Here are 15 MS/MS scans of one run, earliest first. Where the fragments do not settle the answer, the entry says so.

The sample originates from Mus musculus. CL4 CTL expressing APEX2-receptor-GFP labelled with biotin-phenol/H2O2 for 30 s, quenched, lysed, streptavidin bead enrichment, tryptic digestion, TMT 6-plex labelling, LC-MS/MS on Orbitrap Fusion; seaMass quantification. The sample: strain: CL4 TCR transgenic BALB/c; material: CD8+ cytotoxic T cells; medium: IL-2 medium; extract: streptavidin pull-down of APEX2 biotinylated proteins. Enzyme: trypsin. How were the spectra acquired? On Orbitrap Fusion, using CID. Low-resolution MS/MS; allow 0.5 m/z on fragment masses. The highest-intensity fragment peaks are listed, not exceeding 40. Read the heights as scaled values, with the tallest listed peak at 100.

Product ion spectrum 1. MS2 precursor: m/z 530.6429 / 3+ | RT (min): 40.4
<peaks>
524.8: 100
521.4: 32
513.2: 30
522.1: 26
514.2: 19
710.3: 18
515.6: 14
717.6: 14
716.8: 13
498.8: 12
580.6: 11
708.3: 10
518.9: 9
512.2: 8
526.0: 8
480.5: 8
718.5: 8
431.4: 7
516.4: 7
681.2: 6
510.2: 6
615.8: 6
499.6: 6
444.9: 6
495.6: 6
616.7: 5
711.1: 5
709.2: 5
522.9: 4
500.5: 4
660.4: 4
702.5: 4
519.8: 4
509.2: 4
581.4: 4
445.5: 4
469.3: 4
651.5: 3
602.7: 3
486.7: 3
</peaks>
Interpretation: (+229.16)-TK(+229.16)AEAAEAANR
How sure: very likely
Modified residues: a TMT 6/10/11-plex tag on the N-terminus and a TMT 6/10/11-plex tag on K2
Calculated mass: 1588.8939 Da
Fragment matches: 431.4 y4; 580.6 b7^2; 708.3 b10^2; 524.8 parent-H2O^3

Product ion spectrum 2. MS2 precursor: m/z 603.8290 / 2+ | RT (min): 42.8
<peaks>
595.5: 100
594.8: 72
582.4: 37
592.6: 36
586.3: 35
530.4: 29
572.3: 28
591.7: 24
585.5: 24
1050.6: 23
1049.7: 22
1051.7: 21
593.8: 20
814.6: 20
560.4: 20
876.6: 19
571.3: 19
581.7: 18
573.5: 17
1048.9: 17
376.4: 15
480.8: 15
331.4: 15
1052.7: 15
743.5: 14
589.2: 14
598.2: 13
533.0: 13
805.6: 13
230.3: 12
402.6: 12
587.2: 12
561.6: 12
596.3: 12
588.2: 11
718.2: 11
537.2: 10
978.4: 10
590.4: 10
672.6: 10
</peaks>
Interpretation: (+229.16)-TAQAAAAMSR
How sure: near certain
Modified residues: a TMT 6/10/11-plex tag on the N-terminus
Calculated mass: 1205.6389 Da
Fragment matches: 805.6 y8; 876.6 y9; 331.4 b1; 530.4 b3; 672.6 b5; 743.5 b6; 814.6 b7; 594.8 parent-H2O^2

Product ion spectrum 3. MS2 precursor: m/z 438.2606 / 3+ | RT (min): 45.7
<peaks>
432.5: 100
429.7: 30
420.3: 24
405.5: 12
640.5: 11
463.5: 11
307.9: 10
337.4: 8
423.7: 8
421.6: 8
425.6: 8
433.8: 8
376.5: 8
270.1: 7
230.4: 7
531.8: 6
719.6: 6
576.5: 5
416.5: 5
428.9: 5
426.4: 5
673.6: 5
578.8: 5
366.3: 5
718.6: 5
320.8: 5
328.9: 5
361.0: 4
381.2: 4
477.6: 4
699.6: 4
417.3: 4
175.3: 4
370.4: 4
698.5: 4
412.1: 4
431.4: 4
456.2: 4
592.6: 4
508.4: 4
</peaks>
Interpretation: (+229.16)-EGHSPLSK(+229.16)
How sure: near certain
Modified residues: a TMT 6/10/11-plex tag on the N-terminus and a TMT 6/10/11-plex tag on K8
Calculated mass: 1311.7552 Da
Fragment matches: 376.5 y1; 463.5 y2; 576.5 y3; 673.6 y4; 337.4 y4^2; 416.5 b2; 640.5 b4; 320.8 b4^2; 432.5 parent-H2O^3

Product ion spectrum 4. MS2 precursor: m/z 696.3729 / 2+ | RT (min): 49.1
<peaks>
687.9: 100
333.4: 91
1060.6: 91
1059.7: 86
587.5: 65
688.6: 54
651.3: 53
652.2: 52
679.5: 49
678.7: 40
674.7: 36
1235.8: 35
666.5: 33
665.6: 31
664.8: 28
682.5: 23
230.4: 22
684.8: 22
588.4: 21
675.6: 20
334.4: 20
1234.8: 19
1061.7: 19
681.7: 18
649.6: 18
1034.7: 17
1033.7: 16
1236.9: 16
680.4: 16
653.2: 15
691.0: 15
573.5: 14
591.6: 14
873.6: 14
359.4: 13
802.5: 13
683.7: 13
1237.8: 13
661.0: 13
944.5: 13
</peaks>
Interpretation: (+229.16)-ETLQTAADGTR
How sure: near certain
Modified residues: a TMT 6/10/11-plex tag on the N-terminus
Calculated mass: 1390.7255 Da
Fragment matches: 333.4 y3; 1033.7 y10; 359.4 b1; 573.5 b3; 802.5 b5; 873.6 b6; 944.5 b7; 1059.7 b8; 687.9 parent-H2O^2

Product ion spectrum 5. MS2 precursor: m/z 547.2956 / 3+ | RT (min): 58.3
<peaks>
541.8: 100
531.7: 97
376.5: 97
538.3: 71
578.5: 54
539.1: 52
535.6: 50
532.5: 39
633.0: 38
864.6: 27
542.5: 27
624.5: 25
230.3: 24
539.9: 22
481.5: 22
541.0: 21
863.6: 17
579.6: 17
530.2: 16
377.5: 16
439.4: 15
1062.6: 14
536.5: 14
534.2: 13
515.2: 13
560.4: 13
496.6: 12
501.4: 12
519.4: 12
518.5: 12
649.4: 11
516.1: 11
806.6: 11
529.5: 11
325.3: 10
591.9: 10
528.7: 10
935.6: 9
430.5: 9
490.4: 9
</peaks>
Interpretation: (+229.16)-M(+15.99)WSLNNWSK(+229.16)
How sure: very likely
Modified residues: a TMT 6/10/11-plex tag on the N-terminus, oxidation on M1 and a TMT 6/10/11-plex tag on K9
Calculated mass: 1638.8594 Da
Fragment matches: 376.5 y1; 649.4 y3; 325.3 y3^2; 539.1 y7^2; 633.0 b8^2; 430.5 b5-H2O^2 or y5-H2O^2; 439.4 y5^2 or b5^2; 377.5 y1 iso1

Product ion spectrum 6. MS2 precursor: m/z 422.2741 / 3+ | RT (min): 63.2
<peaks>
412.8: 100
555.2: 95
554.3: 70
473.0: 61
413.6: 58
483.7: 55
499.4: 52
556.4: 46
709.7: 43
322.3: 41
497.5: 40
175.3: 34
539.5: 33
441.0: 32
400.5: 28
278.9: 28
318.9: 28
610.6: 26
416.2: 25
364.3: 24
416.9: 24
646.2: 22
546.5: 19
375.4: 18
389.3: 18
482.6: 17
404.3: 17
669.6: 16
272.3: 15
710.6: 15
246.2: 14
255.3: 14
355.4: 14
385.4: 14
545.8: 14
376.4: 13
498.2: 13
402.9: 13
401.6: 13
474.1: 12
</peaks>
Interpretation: (+229.16)-AVRPLNLPR
How sure: near certain
Modified residues: a TMT 6/10/11-plex tag on the N-terminus
Calculated mass: 1263.7978 Da
Fragment matches: 175.3 y1; 272.3 y2; 385.4 y3; 499.4 y4; 709.7 y6; 355.4 y6^2; 400.5 b2; 278.9 b3^2; 441.0 b6^2; 497.5 b7^2; 255.3 y2-NH3; 710.6 y6 iso1

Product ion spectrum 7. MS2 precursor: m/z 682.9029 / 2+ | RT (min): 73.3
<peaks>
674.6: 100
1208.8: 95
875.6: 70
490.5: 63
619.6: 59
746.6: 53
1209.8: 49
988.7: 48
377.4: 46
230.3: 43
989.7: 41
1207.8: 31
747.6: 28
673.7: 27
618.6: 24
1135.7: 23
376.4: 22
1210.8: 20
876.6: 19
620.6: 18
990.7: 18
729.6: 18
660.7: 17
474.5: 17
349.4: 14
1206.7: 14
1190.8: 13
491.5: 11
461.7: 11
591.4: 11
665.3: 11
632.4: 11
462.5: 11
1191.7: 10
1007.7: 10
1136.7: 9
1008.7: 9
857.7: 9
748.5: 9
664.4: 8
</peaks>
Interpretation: (+229.16)-FLEQQNK(+229.16)
How sure: likely
Fragment matches: 376.4 y1; 618.6 y3; 746.6 y4; 875.6 y5; 988.7 y6; 377.4 b1; 619.6 b3; 349.4 a1; 591.4 a3; 490.5 y2 or b2; 729.6 b4-H2O or y4-NH3; 857.7 b5-H2O or y5-H2O; 620.6 b3 iso1; 876.6 y5 iso1

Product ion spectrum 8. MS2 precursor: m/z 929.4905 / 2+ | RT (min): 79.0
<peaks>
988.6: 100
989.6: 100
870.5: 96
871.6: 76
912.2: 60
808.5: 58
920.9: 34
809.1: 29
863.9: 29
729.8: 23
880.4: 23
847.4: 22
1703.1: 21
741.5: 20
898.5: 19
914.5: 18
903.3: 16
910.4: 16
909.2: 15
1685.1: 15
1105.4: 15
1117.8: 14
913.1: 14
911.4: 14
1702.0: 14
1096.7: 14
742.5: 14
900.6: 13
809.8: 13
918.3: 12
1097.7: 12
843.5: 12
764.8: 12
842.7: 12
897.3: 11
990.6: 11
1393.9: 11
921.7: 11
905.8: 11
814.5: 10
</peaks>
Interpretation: (+229.16)-GPSGGGVEPPLSQYQR
How sure: toss-up
Fragment matches: 988.6 y8; 1117.8 y9; 741.5 b7; 870.5 b8; 920.9 parent-H2O^2

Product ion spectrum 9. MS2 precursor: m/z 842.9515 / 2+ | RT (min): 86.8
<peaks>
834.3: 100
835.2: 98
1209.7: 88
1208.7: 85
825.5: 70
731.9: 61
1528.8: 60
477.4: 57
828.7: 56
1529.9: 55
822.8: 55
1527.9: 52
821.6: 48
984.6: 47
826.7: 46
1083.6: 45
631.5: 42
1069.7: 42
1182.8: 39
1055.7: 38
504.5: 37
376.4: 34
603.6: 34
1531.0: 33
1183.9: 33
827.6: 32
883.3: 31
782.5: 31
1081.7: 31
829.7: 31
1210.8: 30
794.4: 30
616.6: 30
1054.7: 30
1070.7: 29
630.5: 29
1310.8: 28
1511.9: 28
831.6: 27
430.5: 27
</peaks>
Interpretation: (+229.16)-SC(+57.02)PGPVLEIQEAR
How sure: near certain
Modified residues: a TMT 6/10/11-plex tag on the N-terminus and carbamidomethylation on C2
Calculated mass: 1683.8817 Da
Fragment matches: 616.6 y5; 1054.7 y9; 1208.7 y11; 477.4 b2; 631.5 b4; 1069.7 b8; 1182.8 b9; 1310.8 b10; 834.3 parent-H2O^2; 1070.7 b8 iso1; 1183.9 b9 iso1

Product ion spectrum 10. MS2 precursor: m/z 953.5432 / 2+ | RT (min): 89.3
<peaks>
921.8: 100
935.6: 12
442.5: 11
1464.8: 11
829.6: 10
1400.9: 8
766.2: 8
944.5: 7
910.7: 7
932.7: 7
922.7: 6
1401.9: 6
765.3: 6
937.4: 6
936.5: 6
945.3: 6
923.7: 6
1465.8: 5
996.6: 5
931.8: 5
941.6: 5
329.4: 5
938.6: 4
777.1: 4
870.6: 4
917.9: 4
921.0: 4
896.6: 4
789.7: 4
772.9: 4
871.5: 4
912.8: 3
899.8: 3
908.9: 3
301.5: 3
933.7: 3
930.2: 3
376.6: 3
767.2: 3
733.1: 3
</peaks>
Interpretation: (+229.16)-VIPQGADSTM(+15.99)LATK(+229.16)
How sure: very likely
Modified residues: a TMT 6/10/11-plex tag on the N-terminus, oxidation on M10 and a TMT 6/10/11-plex tag on K14
Calculated mass: 1905.0647 Da
Fragment matches: 376.6 y1; 996.6 y7; 1464.8 y12; 733.1 y12^2; 789.7 y13^2; 329.4 b1; 442.5 b2; 910.7 b7; 301.5 a1; 1465.8 y12 iso1

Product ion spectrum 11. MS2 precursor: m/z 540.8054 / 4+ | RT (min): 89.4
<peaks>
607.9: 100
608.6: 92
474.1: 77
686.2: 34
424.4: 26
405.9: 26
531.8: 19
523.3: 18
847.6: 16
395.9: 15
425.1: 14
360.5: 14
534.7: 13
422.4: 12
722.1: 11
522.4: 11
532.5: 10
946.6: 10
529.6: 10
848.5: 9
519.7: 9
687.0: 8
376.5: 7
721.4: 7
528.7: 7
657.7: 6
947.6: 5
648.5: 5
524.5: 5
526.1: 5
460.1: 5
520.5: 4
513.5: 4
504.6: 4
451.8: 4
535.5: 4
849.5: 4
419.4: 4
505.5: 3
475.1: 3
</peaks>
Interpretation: (+229.16)-SIM(+15.99)AAAGVPVVEGYHGK(+229.16)
How sure: near certain
Modified residues: a TMT 6/10/11-plex tag on the N-terminus, oxidation on M3 and a TMT 6/10/11-plex tag on K17
Calculated mass: 2159.1815 Da
Fragment matches: 376.5 y1; 607.9 y9^2; 405.9 y9^3; 657.7 y10^2; 721.4 y12^2; 360.5 b5^2; 847.6 b7; 424.4 b7^2; 946.6 b8; 474.1 b8^2; 522.4 b9^2; 513.5 b9-H2O^2; 395.9 y5^2 or b6^2; 686.2 y11^2 or b12^2; 848.5 b7 iso1; 947.6 b8 iso1

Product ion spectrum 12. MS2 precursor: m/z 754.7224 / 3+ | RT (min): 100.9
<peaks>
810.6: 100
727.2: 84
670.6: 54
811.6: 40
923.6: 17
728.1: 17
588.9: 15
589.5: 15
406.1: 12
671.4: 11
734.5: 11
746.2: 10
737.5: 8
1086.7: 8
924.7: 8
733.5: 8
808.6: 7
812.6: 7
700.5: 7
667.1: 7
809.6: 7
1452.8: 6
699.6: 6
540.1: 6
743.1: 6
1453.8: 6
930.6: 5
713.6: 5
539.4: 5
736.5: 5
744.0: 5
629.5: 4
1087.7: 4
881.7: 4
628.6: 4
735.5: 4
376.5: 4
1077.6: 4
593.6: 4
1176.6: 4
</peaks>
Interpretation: (+229.16)-EC(+57.02)SQPVM(+15.99)VYIPPQAELR
How sure: very likely
Modified residues: a TMT 6/10/11-plex tag on the N-terminus, carbamidomethylation on C2 and oxidation on M7
Calculated mass: 2261.1387 Da
Fragment matches: 713.6 y6; 810.6 y7; 406.1 y7^2; 923.6 y8; 1086.7 y9; 593.6 y10^2; 667.1 y11^2; 734.5 b4; 930.6 b6; 1077.6 b7; 1176.6 b8; 588.9 b8^2; 670.6 b9^2; 1452.8 b10; 727.2 b10^2; 735.5 b4 iso1; 811.6 y7 iso1; 924.7 y8 iso1; 1087.7 y9 iso1; 1453.8 b10 iso1

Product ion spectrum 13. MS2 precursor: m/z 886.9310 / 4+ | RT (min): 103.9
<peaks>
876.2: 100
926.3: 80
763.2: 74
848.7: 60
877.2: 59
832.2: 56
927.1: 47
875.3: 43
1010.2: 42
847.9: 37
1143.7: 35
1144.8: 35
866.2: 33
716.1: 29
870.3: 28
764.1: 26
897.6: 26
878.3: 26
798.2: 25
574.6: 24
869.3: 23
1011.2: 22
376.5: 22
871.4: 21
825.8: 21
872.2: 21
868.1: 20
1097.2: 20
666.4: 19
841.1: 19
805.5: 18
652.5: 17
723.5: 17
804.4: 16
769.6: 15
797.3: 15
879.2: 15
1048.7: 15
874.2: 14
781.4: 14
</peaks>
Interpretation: (+229.16)-NSMHVDMADEAYSIGPAPSQQSYLAM(+15.99)EK(+229.16)
How sure: very likely
Modified residues: a TMT 6/10/11-plex tag on the N-terminus, oxidation on M26 and a TMT 6/10/11-plex tag on K28
Calculated mass: 3543.6726 Da
Fragment matches: 376.5 y1; 652.5 y3; 723.5 y4; 847.9 y13^2; 876.2 y14^2; 798.2 b5; 716.1 b11^2; 797.3 b12^2; 841.1 b13^2; 897.6 b14^2; 926.3 b15^2; 1010.2 b17^2; 781.4 b5-NH3

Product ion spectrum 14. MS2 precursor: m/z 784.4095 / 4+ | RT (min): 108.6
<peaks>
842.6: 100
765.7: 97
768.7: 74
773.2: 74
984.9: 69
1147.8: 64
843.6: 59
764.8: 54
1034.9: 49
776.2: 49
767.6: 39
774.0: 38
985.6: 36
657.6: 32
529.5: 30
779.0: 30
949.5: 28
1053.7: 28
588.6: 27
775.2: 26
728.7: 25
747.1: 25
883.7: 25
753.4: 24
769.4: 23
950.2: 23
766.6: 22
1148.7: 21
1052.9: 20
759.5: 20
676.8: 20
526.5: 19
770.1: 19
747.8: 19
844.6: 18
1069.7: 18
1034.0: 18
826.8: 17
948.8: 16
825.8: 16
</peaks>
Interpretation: (+229.16)-SLVQANPEVAMDSIVHM(+15.99)TQHISPTQR
How sure: very likely
Close rivals: (+229.16)-SLVQANPEVAM(+15.99)DSIVHMTQHISPTQR (long shot)
The site of the modification is ambiguous.
Modified residues: a TMT 6/10/11-plex tag on the N-terminus and oxidation on M17
Calculated mass: 3133.5851 Da
Fragment matches, assuming the first: 984.9 y17^2; 529.5 b3; 657.6 b4; 728.7 b5; 842.6 b6; 1034.9 b17^2; 883.7 y15^2 or b15-H2O^2; 843.6 b6 iso1

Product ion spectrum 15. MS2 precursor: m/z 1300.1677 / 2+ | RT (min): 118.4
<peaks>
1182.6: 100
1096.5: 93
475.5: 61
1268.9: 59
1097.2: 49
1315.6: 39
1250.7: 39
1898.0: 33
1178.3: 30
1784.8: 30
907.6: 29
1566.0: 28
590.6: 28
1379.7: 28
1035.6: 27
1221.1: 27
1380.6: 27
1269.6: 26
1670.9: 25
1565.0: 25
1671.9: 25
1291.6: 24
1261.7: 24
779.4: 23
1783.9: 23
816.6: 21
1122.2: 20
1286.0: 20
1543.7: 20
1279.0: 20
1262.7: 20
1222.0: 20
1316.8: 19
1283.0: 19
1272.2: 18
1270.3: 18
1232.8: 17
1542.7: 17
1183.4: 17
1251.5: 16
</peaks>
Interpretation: (+229.16)-C(+57.02)EMEQQSQEYQILLDVK(+229.16)
How sure: near certain
Modified residues: a TMT 6/10/11-plex tag on the N-terminus, carbamidomethylation on C1 and a TMT 6/10/11-plex tag on K17
Calculated mass: 2598.3075 Da
Fragment matches: 475.5 y2; 590.6 y3; 816.6 y5; 1221.1 y8; 1565.0 y11; 779.4 b4; 907.6 b5; 1035.6 b6; 1250.7 b8; 1379.7 b9; 1542.7 b10; 1670.9 b11; 1783.9 b12; 1232.8 b8-H2O; 1291.6 parent-H2O^2; 1222.0 y8 iso1; 1251.5 b8 iso1; 1380.6 b9 iso1; 1543.7 b10 iso1; 1566.0 y11 iso1; 1671.9 b11 iso1; 1784.8 b12 iso1